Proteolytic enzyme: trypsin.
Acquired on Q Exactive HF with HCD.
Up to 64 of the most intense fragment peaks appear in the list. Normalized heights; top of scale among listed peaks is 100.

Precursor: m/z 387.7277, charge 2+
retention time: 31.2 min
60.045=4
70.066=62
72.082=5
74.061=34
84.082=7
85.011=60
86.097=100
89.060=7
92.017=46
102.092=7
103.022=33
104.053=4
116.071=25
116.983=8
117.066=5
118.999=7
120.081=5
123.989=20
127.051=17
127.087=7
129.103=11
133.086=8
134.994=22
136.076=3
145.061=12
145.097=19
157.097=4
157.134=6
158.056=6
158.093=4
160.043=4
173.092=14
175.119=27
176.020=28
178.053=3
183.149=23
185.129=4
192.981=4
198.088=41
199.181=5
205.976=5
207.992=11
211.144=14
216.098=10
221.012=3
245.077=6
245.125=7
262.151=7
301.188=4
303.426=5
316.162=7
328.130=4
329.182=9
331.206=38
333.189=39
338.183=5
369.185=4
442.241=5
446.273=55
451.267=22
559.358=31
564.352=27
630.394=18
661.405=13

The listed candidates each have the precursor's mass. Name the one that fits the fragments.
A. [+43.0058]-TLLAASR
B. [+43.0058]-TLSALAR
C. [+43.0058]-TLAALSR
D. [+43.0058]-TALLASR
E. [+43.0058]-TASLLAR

Option D.

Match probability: 90%
Assignments: [(86.10, "immonium L/I"), (446.27, "y4"), (198.09, "b2-H2O"), (333.19, "y3"), (74.06, "immonium T"), (559.36, "y5"), (175.12, "y1"), (630.39, "y6"), (145.06, "b1"), (216.10, "b2"), (329.18, "b3"), (245.13, "y2-NH3"), (262.15, "y2"), (316.16, "y3-NH3"), (117.07, "a1"), (158.09, "y1-NH3"), (301.19, "a3"), (60.05, "immonium S")]